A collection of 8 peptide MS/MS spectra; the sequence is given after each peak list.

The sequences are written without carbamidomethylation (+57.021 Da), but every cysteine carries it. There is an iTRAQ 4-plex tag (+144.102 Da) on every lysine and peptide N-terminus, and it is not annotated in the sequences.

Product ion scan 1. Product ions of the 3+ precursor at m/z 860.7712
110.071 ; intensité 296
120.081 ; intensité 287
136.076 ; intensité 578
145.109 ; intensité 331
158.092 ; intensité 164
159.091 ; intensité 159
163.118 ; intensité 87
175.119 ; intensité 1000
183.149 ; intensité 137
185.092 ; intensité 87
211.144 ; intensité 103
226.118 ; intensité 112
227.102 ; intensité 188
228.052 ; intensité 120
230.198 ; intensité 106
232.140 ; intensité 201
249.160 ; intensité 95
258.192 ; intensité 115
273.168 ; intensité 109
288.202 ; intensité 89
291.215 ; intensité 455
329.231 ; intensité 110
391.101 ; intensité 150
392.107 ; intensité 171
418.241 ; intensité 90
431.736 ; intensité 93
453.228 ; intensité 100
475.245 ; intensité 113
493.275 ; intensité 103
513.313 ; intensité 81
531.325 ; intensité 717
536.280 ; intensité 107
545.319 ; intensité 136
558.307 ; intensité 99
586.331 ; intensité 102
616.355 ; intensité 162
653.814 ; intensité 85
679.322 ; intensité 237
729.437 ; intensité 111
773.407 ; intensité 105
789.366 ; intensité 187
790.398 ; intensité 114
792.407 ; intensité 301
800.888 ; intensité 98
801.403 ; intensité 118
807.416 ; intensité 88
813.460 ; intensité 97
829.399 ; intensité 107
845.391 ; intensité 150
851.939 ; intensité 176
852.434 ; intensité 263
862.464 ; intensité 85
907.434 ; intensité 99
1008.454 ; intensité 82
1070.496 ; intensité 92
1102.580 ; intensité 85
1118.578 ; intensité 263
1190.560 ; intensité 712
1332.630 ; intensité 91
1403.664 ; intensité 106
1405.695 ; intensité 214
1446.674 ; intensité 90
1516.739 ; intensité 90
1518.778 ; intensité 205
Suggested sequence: RFQAQSLGTTYIYDIPEMFR
How sure: 0.90
Matched intensity: 30%
Residues the ladder does not order: R1-S6, L7-I12, P16-E17, M18-F19
Identified fragments:
- imm. F, 120.08
- imm. Y, 136.08
- whole tag, 145.11
- y1-NH3+, 158.09
- y1+, 175.12
- b6++, 431.74
- y3+, 453.23
- b9-H2O++, 558.31
- y5+, 679.32
- y6+, 792.41
- b6+, 862.46
- y7+, 907.43
- y8+, 1070.50

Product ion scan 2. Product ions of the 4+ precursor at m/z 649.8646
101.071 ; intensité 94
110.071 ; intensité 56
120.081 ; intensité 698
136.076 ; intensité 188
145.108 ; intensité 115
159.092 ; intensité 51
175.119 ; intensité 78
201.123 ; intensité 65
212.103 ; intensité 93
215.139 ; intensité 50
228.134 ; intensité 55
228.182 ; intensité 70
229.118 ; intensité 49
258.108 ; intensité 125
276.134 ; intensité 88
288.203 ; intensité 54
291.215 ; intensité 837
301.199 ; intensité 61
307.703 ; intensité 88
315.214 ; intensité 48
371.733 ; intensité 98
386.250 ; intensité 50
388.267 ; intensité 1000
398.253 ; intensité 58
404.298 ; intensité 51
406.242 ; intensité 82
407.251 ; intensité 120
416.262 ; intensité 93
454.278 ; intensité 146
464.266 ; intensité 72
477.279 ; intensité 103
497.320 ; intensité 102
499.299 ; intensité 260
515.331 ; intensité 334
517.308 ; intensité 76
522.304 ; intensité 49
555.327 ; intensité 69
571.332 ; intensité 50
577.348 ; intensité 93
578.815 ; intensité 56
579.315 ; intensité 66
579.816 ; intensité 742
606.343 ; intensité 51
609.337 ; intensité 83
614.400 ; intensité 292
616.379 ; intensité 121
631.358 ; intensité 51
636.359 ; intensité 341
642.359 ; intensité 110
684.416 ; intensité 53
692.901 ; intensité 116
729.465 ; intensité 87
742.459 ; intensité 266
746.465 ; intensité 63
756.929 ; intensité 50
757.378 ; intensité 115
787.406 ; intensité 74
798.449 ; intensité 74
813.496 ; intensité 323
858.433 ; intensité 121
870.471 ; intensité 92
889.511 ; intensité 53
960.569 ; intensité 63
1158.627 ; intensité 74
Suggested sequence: LSKEPAEDILQTLLDSTYK
How sure: 0.99
Matched intensity: 36%
Residues the ladder does not order: L1-E4, P5-E7, T12-L13, L14-D15
Identified fragments:
- imm. Q, 101.07
- imm. Y, 136.08
- whole tag, 145.11
- y1+, 291.22
- y2+, 454.28
- internal KEP, 499.30
- b7++, 522.30
- y3+, 555.33
- b8++, 579.82
- b9++, 636.36
- y4+, 642.36
- b10++, 692.90
- b4+, 746.47
- b11++, 756.93
- b12-H2O++, 798.45
- y6+, 870.47
- b8+, 1158.63

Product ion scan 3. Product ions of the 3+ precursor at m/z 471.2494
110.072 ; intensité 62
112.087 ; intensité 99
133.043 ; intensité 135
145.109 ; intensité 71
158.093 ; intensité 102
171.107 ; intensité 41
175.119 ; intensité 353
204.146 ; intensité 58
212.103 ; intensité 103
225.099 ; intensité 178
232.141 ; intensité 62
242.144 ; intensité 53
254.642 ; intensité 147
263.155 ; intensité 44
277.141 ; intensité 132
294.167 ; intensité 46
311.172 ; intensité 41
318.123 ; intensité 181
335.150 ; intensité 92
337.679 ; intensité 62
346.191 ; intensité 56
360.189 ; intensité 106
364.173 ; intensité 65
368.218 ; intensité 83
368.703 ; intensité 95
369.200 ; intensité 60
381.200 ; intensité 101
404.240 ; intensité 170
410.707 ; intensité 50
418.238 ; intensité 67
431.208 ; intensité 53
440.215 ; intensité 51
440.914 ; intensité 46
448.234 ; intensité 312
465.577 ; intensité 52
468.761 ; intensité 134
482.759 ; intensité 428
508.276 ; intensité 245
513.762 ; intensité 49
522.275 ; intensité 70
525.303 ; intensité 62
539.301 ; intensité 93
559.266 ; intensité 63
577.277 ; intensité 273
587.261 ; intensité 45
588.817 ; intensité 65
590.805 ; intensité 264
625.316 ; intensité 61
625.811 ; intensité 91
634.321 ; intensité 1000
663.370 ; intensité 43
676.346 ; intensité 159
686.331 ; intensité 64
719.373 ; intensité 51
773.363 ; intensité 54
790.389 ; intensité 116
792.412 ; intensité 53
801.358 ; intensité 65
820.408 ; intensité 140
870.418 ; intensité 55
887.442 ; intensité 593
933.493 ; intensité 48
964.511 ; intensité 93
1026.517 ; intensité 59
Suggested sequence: SHRPNVELCR
How sure: 0.99
Matched intensity: 64%
Residues the ladder does not order: none
Identified fragments:
- imm. H, 110.07
- imm. R-NH3, 112.09
- imm. C(cam), 133.04
- whole tag, 145.11
- y1-NH3+, 158.09
- y1+, 175.12
- a1+, 204.15
- internal PN, 212.10
- b1+, 232.14
- b3-NH3++, 254.64
- b3++, 263.16
- internal HR, 294.17
- internal PNV, 311.17
- y2-NH3+, 318.12
- y2+, 335.15
- b5-NH3++, 360.19
- b5++, 368.70
- b2+, 369.20
- b6++, 418.24
- y3-NH3+, 431.21
- internal PNVE, 440.22
- y3+, 448.23
- prec-NH3+++, 465.58
- b7++, 482.76
- b3-NH3+, 508.28
- y8-NH3++, 513.76
- y8++, 522.28
- b3+, 525.30
- b8++, 539.30
- y4-H2O+, 559.27
- y4+, 577.28
- y9++, 590.81
- y5+, 676.35
- b5-NH3+, 719.37
- y6-NH3+, 773.36
- y6+, 790.39
- y7-NH3+, 870.42
- y7+, 887.44
- b7+, 964.51
- y8-NH3+, 1026.52

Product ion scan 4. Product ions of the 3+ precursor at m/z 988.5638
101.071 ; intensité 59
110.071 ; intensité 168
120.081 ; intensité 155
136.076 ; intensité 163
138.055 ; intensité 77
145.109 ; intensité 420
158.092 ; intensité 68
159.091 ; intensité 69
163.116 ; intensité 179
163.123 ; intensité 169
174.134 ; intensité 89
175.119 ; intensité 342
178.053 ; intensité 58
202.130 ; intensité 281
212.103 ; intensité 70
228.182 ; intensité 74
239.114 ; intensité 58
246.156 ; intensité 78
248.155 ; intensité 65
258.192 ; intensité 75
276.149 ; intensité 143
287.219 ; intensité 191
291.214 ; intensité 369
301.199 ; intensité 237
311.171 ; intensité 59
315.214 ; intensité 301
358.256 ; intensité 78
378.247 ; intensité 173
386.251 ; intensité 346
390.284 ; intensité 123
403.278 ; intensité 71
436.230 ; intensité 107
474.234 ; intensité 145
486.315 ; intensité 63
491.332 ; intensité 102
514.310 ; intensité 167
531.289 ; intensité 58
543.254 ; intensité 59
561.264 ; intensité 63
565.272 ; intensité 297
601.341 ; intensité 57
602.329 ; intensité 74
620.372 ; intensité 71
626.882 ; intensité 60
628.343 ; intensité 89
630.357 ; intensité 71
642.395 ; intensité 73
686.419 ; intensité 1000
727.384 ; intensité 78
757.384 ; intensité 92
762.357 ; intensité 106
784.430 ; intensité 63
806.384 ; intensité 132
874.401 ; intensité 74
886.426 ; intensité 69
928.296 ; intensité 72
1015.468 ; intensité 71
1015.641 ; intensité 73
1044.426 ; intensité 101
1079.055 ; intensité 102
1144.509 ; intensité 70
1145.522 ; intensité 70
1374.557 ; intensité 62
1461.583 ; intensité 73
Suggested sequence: VETGVLKPGM[Oxidation]VVTFAPVNVTTEVK
How sure: 0.90
Matched intensity: 15%
Residues the ladder does not order: V1-G4, L6-K7, P8-T20, T21-E22
Identified fragments:
- imm. F, 120.08
- whole tag, 145.11
- y1+, 291.21
- y2+, 390.28
- b4+, 531.29
- y4+, 620.37
- b5+, 630.36
- b7+, 1015.64

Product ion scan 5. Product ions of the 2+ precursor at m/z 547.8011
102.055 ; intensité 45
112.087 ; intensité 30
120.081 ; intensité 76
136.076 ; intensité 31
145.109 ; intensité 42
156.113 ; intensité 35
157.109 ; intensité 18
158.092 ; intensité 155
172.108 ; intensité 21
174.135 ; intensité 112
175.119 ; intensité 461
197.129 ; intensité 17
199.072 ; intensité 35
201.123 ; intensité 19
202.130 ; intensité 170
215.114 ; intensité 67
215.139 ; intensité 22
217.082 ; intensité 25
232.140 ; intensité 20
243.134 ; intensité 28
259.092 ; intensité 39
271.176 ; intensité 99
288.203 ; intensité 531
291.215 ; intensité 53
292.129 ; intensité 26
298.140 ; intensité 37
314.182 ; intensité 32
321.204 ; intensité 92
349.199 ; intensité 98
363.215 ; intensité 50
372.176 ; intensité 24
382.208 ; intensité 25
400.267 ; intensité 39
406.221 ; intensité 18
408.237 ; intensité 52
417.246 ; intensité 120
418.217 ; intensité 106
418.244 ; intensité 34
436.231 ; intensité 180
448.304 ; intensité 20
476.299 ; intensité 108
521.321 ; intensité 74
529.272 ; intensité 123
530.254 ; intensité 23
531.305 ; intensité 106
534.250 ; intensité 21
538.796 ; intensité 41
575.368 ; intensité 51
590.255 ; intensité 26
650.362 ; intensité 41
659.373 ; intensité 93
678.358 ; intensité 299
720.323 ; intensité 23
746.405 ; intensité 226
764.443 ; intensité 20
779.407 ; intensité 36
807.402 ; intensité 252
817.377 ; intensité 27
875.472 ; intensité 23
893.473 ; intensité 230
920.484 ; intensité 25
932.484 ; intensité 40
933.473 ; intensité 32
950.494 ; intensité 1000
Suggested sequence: GFSLEELR
How sure: 0.99
Matched intensity: 64%
Residues the ladder does not order: L4-E5
Identified fragments:
- imm. E, 102.06
- imm. R-NH3, 112.09
- imm. F, 120.08
- whole tag, 145.11
- y1-H2O+, 157.11
- y1-NH3+, 158.09
- a1+, 174.14
- y1+, 175.12
- internal SL, 201.12
- b1+, 202.13
- internal LE-CO, 215.14
- internal LE, 243.13
- internal EE, 259.09
- y2-NH3+, 271.18
- y2+, 288.20
- a2+, 321.20
- b2+, 349.20
- internal LEE, 372.18
- a3+, 408.24
- y3+, 417.25
- b3-H2O+, 418.22
- b3+, 436.23
- b4-H2O+, 531.31
- prec-H2O++, 538.80
- a5+, 650.36
- y5+, 659.37
- b5+, 678.36
- y6+, 746.41
- a6+, 779.41
- b6+, 807.40
- y7+, 893.47
- b7+, 920.48

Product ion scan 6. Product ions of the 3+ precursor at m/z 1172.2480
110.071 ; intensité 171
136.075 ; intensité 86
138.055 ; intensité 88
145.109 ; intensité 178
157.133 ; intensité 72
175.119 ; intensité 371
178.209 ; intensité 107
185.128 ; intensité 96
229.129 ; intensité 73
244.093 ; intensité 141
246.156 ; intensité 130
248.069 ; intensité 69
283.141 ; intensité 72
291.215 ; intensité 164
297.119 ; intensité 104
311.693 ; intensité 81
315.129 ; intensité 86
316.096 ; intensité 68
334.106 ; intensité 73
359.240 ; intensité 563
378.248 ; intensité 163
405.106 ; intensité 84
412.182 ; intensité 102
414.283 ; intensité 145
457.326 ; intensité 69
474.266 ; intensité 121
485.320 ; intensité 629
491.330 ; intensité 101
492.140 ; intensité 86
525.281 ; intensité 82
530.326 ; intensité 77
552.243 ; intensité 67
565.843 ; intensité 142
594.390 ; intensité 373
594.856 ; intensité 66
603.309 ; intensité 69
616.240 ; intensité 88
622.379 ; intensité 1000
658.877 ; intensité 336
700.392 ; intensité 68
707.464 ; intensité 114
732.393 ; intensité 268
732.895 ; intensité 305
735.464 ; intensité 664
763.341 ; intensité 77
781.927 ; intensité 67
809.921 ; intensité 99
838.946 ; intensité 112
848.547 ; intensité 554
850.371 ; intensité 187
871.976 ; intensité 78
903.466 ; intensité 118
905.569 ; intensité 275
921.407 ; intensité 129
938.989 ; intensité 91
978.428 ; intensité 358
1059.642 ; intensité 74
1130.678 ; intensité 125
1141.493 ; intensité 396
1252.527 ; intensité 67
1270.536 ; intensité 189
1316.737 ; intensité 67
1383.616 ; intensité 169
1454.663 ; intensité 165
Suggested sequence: VLGAHILGPGAGEM[Oxidation]VNEAALALEYGASCEDIAR
How sure: 0.99
Matched intensity: 86%
Residues the ladder does not order: V1-G3, P9-G10, G12-E13, A19-L20
Identified fragments:
- imm. H, 110.07
- imm. Y, 136.08
- whole tag, 145.11
- internal AL-CO, 157.13
- y1+, 175.12
- internal AL, 185.13
- y2-NH3+, 229.13
- internal NE, 244.09
- y2+, 246.16
- internal SC, 248.07
- internal GPGA, 283.14
- internal NEA-H2O, 297.12
- b5++, 311.69
- internal NEA, 315.13
- internal GEM[Oxidation]-H2O, 316.10
- internal GEM[Oxidation], 334.11
- y3+, 359.24
- internal CED, 405.11
- internal PGAGE, 412.18
- b3+, 414.28
- a4+, 457.33
- y4+, 474.27
- b4+, 485.32
- internal SCED, 492.14
- b10++, 530.33
- b11++, 565.84
- y5+, 603.31
- b5+, 622.38
- b13++, 658.88
- a6+, 707.46
- b14++, 732.39
- b14++ iso1, 732.90
- b6+, 735.46
- y6+, 763.34
- b15++, 781.93
- b16++, 838.95
- b7+, 848.55
- y7+, 850.37
- b17++, 903.47
- b8+, 905.57
- y8+, 921.41
- b18++, 938.99
- y9+, 978.43
- b10+, 1059.64
- b11+, 1130.68
- y10+, 1141.49
- y11-H2O+, 1252.53
- y11+, 1270.54
- b13+, 1316.74
- y12+, 1383.62
- y13+, 1454.66

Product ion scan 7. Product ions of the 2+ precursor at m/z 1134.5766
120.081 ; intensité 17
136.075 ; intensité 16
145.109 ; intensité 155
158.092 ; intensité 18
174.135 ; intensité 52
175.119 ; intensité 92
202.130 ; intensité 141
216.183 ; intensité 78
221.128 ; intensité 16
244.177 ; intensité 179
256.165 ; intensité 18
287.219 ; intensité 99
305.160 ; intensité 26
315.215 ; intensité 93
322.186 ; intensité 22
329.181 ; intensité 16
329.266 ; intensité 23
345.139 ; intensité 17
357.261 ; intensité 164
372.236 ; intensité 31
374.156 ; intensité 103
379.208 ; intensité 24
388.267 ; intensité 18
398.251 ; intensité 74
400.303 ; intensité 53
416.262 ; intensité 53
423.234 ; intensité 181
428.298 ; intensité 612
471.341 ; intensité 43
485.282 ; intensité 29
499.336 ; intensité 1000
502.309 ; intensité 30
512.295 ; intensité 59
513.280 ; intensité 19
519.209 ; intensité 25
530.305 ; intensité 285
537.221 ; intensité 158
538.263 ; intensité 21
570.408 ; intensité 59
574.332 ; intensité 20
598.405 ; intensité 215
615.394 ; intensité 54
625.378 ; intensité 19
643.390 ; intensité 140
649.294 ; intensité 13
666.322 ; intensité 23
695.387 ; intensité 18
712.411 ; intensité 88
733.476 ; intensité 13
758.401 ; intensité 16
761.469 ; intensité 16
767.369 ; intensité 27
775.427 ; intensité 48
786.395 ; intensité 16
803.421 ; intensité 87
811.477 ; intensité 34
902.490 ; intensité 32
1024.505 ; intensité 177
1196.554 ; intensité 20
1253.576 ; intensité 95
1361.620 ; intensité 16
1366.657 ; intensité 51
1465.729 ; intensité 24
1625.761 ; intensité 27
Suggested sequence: GITNLCVIGGDGSLTGADTFR
How sure: 0.99
Matched intensity: 43%
Residues the ladder does not order: G10-D11, G12-L14, G16-A17
Identified fragments:
- imm. F, 120.08
- whole tag, 145.11
- y1-NH3+, 158.09
- a1+, 174.14
- y1+, 175.12
- b1+, 202.13
- a2+, 287.22
- y2-NH3+, 305.16
- b2+, 315.22
- y2+, 322.19
- internal ITN, 329.18
- internal TGAD, 345.14
- a3+, 388.27
- b3-H2O+, 398.25
- b3+, 416.26
- y3+, 423.23
- a4+, 502.31
- b4-H2O+, 512.30
- b4-NH3+, 513.28
- b4+, 530.31
- y4+, 538.26
- a5+, 615.39
- b5-H2O+, 625.38
- b5+, 643.39
- y6-NH3+, 649.29
- y6+, 666.32
- y7+, 767.37
- a6+, 775.43
- b6-NH3+, 786.40
- b6+, 803.42
- b7+, 902.49
- y10+, 1024.51
- y12+, 1196.55
- y13+, 1253.58
- y14+, 1366.66
- y15+, 1465.73
- y16+, 1625.76

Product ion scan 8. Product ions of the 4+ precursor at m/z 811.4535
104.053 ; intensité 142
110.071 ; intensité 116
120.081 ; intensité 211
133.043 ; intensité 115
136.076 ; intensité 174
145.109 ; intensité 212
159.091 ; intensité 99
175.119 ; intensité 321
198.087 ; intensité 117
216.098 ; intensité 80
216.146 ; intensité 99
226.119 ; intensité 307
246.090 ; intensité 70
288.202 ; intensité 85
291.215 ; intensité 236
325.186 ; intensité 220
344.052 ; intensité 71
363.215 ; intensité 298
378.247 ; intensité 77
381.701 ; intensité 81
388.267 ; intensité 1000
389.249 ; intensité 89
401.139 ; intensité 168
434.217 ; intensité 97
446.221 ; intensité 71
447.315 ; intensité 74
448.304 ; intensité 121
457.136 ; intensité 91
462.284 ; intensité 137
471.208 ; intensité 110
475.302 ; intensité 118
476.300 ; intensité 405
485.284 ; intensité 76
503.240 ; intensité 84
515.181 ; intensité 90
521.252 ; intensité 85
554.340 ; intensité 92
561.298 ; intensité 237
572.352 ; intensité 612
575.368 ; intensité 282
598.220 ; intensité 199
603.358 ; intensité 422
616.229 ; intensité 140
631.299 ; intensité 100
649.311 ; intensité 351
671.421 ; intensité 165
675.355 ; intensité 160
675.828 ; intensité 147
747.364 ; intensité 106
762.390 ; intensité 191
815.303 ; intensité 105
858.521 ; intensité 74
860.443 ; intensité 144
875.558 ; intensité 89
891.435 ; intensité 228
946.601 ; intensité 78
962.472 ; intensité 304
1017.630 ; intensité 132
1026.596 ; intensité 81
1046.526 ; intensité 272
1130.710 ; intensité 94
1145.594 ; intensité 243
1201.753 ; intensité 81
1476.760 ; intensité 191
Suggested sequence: MSASQLEALCPQVINAALALAAKPQSK
How sure: 0.99
Matched intensity: 30%
Residues the ladder does not order: M1-A3, L9-L18, P24-Q25
Identified fragments:
- imm. M, 104.05
- imm. C(cam), 133.04
- whole tag, 145.11
- y1+, 291.22
- internal PQV, 325.19
- y2+, 378.25
- b3+, 434.22
- b4-H2O+, 503.24
- b4+, 521.25
- y4+, 603.36
- b5-H2O+, 631.30
- b5+, 649.31
- b6+, 762.39
- y5-NH3+, 858.52
- y5+, 875.56
- b7+, 891.44
- y6+, 946.60
- b8+, 962.47
- y7+, 1017.63
- y8+, 1130.71
- y9+, 1201.75

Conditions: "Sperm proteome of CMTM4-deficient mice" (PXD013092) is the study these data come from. Species sampled: Mus musculus. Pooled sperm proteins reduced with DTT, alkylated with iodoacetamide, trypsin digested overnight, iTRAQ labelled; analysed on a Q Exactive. Experimental condition: material: sperm; itraq mix: Cmtm4 knockout and wild type. Protease for the digest: trypsin. Instrument used: Q Exactive.